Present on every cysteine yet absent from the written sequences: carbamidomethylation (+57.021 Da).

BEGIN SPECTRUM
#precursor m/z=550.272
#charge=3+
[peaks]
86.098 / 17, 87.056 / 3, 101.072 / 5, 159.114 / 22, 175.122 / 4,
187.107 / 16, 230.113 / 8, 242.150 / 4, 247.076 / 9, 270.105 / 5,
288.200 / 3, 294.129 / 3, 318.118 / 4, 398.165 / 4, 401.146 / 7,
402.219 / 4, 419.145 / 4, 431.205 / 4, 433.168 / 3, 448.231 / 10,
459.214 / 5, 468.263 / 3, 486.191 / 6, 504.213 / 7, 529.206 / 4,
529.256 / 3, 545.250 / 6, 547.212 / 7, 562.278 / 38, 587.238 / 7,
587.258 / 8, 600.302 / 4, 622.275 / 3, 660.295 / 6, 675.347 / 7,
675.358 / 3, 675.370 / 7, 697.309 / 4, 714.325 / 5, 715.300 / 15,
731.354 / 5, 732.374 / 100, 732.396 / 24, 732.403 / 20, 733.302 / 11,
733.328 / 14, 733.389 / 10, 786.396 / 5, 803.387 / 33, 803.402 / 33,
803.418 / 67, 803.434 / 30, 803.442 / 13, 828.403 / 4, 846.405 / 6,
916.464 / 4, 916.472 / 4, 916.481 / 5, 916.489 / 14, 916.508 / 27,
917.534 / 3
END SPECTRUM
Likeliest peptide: SVMDATQIAGLNCLR
Estimated probability: 99%
Lower-ranked matches: none in contention
PTMs: only the fixed ones
Monoisotopic mass: 1647.8073 Da
Explained intensity: 57%
Cleavages seen: 11 of 14
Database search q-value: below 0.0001
Protein match: Heat shock 70 kDa protein 4 (HSPA4, P34932)
Position in protein: 155-169
Taxon: Homo sapiens
Neutral mass: 1647.794 Da
Fragment assignments:
- 86.098: imm L/I
- 87.056: imm N
- 101.072: imm Q
- 159.114: a2
- 175.122: y1
- 187.107: b2
- 230.113: int TQ
- 242.150: int QI
- 247.076: int MD
- 288.200: y2
- 402.219: y7²⁺
- 431.205: y3-NH3
- 433.168: b4
- 448.231: y3
- 504.213: b5
- 545.250: y4-NH3
- 562.278: y4
- 587.258: b6-H2O
- 675.358: y5
- 715.300: b7-H2O
- 732.374: y6
- 733.328: b7
- 786.396: y7-NH3
- 803.418: y7
- 828.403: b8-H2O
- 846.405: b8
- 916.508: y8

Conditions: Organism(s): Homo sapiens. Sample conditions: strain: 201B7 induced pluripotent stem cell line (passage 32); material: cell lysate tryptic digest. Enzyme used for proteolysis: trypsin. Run on TripleTOF 5600.